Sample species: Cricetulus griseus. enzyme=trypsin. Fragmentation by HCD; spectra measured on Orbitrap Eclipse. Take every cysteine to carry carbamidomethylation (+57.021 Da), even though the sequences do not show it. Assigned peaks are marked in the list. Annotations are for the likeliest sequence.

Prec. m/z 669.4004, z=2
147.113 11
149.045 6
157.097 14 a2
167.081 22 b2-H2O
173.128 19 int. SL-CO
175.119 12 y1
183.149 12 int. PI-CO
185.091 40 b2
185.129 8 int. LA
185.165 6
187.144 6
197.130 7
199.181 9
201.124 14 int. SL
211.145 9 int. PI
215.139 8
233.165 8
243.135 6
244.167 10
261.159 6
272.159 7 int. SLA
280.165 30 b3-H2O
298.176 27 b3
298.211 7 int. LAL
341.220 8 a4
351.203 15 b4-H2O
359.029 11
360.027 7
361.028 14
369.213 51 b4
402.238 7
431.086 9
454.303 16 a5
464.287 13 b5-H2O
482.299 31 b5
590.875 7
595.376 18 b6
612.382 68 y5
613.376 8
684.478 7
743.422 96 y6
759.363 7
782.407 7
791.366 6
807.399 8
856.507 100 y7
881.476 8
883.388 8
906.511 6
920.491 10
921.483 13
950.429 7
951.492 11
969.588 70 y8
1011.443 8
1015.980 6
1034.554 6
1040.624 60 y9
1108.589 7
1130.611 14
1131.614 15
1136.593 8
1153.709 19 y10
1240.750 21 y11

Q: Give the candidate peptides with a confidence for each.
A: PSLALIMPIVQR (0.99)

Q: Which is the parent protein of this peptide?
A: Translational activator GCN1 (I79_001227, G3GU75), residues 1599 to 1610; number of other genes with the same peptide: 2.

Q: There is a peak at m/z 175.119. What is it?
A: You are looking at y1 at m/z 175.119, which corresponds to the last residue (R), charge 1+.

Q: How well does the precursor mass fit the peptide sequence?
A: Calculated m/z: 669.4023; error: -2.9 ppm.